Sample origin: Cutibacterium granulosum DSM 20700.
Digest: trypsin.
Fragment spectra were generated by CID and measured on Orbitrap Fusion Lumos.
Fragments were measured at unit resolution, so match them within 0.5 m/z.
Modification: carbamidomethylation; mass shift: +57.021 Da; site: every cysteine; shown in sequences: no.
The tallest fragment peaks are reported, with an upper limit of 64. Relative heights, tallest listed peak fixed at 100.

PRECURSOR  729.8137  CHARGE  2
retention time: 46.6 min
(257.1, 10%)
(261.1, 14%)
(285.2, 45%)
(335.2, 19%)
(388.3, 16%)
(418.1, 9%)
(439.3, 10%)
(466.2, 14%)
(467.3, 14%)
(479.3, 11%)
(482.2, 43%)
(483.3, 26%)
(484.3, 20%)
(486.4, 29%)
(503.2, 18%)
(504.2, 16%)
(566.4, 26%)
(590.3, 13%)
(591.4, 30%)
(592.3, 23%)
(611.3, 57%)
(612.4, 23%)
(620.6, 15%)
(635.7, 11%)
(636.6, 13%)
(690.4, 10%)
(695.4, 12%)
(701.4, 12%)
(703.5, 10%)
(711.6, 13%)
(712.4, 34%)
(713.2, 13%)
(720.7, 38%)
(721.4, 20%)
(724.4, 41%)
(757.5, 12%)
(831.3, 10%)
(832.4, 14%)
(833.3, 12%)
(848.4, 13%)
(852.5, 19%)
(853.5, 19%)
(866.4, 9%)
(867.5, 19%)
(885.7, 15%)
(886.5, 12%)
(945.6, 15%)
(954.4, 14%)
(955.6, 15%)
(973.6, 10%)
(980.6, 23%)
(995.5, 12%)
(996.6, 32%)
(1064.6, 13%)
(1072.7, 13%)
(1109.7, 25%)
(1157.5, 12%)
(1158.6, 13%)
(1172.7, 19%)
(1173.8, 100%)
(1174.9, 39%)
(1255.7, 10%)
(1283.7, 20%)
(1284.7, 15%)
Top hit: MSMEQQLEFCR
Estimated probability: 99%
Also possible: n/a
Mods: only the fixed ones; Bonds covered: 6 of 10; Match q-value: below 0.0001; Protein: Large ribosomal subunit assembly factor BipA (bipA, U1FAX6); Observed mass: 1457.613 Da
Fragment matches:
(257.1, 10%) (unassigned)
(261.1, 14%) (unassigned)
(285.2, 45%) (unassigned)
(335.2, 19%) (y2)
(388.3, 16%) (unassigned)
(418.1, 9%) (unassigned)
(439.3, 10%) (unassigned)
(466.2, 14%) (unassigned)
(467.3, 14%) (unassigned)
(479.3, 11%) (b4)
(482.2, 43%) (y3)
(483.3, 26%) (unassigned)
(484.3, 20%) (unassigned)
(486.4, 29%) (unassigned)
(503.2, 18%) (unassigned)
(504.2, 16%) (unassigned)
(566.4, 26%) (unassigned)
(590.3, 13%) (b5-NH3)
(591.4, 30%) (unassigned)
(592.3, 23%) (unassigned)
(611.3, 57%) (y4)
(612.4, 23%) (y4 M+1)
(620.6, 15%) (unassigned)
(635.7, 11%) (unassigned)
(636.6, 13%) (unassigned)
(690.4, 10%) (unassigned)
(695.4, 12%) (unassigned)
(701.4, 12%) (unassigned)
(703.5, 10%) (unassigned)
(711.6, 13%) (unassigned)
(712.4, 34%) (unassigned)
(713.2, 13%) (unassigned)
(720.7, 38%) (precursor-H2O^2)
(721.4, 20%) (unassigned)
(724.4, 41%) (y5)
(757.5, 12%) (unassigned)
(831.3, 10%) (b7-NH3)
(832.4, 14%) (unassigned)
(833.3, 12%) (unassigned)
(848.4, 13%) (b7)
(852.5, 19%) (y6)
(853.5, 19%) (unassigned)
(866.4, 9%) (unassigned)
(867.5, 19%) (unassigned)
(885.7, 15%) (unassigned)
(886.5, 12%) (unassigned)
(945.6, 15%) (unassigned)
(954.4, 14%) (unassigned)
(955.6, 15%) (unassigned)
(973.6, 10%) (unassigned)
(980.6, 23%) (y7)
(995.5, 12%) (unassigned)
(996.6, 32%) (unassigned)
(1064.6, 13%) (unassigned)
(1072.7, 13%) (unassigned)
(1109.7, 25%) (unassigned)
(1157.5, 12%) (unassigned)
(1158.6, 13%) (unassigned)
(1172.7, 19%) (unassigned)
(1173.8, 100%) (unassigned)
(1174.9, 39%) (unassigned)
(1255.7, 10%) (unassigned)
(1283.7, 20%) (unassigned)
(1284.7, 15%) (unassigned)